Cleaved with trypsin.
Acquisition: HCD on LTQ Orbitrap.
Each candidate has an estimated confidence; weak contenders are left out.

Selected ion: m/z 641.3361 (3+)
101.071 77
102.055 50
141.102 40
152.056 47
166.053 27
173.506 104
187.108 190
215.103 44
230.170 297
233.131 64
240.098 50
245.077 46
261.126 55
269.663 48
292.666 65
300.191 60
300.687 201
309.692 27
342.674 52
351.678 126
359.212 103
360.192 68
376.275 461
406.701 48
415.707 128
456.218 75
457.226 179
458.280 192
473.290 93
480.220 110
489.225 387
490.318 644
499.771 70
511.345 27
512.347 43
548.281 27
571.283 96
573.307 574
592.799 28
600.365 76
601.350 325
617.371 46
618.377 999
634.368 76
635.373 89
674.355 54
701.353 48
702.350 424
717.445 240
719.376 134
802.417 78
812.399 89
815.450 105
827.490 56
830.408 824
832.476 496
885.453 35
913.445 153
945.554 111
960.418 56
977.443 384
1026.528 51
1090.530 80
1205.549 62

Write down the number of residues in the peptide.
12 residues in total.

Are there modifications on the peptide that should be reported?
Yes, specifically a TMT 6/10/11-plex tag on the N-terminus, oxidation on M6, deamidation on N8 and a TMT 6/10/11-plex tag on K12.

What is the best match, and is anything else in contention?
{"(+229.16)-EVDEQM(+15.99)LN(+0.98)VQNK(+229.16)": "very high"}

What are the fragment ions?
101.07 [Imm-Q], 102.06 [Imm-E], 187.11 [internal-VD-CO], 215.10 [internal-VD], 230.17 [intact tag], 233.13 [internal-M(+15.99)L-CO], 245.08 [internal-DE], 261.13 [internal-M(+15.99)L], 309.69 [y3++], 359.21 [b1], 376.28 [y1], 458.28 [b2], 490.32 [y2], 573.31 [b3], 600.37 [y3-H2O], 601.35 [y3-NH3], 618.38 [y3], 674.36 [a4], 702.35 [b4], 717.45 [y4], 802.42 [a5], 812.40 [b5-H2O], 815.45 [y5-NH3], 830.41 [b5], 832.48 [y5], 913.45 [b6-CH4SO], 945.55 [y6], 960.42 [b6-NH3], 977.44 [b6], 1026.53 [b7-CH4SO], 1090.53 [b7], 1205.55 [b8]

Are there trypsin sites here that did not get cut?
Zero.